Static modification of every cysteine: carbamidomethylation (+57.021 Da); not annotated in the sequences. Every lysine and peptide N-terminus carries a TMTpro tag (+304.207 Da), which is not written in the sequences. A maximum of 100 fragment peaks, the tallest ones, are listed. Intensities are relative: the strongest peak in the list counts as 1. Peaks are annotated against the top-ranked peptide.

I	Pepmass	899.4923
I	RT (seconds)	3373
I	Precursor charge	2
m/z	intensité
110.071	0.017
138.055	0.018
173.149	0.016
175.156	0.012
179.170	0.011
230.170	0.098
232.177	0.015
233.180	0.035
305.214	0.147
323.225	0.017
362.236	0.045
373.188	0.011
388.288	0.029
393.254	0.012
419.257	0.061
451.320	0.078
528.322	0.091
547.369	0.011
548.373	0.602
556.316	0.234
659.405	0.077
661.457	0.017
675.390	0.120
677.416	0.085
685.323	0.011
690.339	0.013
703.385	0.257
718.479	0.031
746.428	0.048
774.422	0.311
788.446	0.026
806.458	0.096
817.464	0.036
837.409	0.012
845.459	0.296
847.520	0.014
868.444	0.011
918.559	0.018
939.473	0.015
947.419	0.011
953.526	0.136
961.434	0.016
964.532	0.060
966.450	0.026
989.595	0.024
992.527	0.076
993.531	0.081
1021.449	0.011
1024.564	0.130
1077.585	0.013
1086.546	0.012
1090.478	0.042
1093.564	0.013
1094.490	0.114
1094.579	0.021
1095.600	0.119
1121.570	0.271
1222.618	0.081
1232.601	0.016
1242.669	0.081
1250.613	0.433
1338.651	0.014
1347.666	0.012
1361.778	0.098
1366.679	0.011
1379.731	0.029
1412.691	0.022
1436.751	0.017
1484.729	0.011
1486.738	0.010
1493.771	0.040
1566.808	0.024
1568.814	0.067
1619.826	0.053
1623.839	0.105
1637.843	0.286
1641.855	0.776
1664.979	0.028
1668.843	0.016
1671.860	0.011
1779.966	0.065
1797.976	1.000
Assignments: y1 +K at 451.32; y2 +P at 548.37; y3 +E at 677.42; y4 +E at 806.46; y5 +F at 953.53; y6 +A at 1024.56; y7 +A at 1095.60; y8 +F at 1242.67; y9 +H at 1379.73; y10 +G at 1436.75; b1 +G at 362.24; b2 +G at 419.26; b3 +H at 556.32; b4 +F at 703.39; b5 +A at 774.42; b6 +A at 845.46; b7 +F at 992.53; b8 +E at 1121.57; b9 +E at 1250.61; b10 +P at 1347.67; y3-H2O at 659.41; y4-H2O at 788.45; y7-H2O at 1077.59; b9-H2O at 1232.60; a3 at 528.32; a4 at 675.39; a5 at 746.43; a6 at 817.46; a7 at 964.53; a9 at 1222.62; parent at 1797.98; imm(H) at 110.07; tag ion at 305.21; b7 13C at 993.53
ID: GGHFAAFEEPK - very high, 99%
Precursor mass error: -0.3 ppm
From protein: Epoxide hydrolase 1 (Ephx1, P07687)
Position in protein: 429-439
Residues the ladder does not order: none

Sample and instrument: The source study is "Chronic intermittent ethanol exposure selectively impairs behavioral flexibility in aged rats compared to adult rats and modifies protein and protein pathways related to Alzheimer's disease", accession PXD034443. This one is from Rattus norvegicus. Conditions of this sample: material: hippocampus; time: young adult (8 weeks old at start); tmt mix: ethanol gavage and water gavage rats; fraction: 1. Protease used: trypsin. The experiment used Q Exactive HF as its mass spectrometer.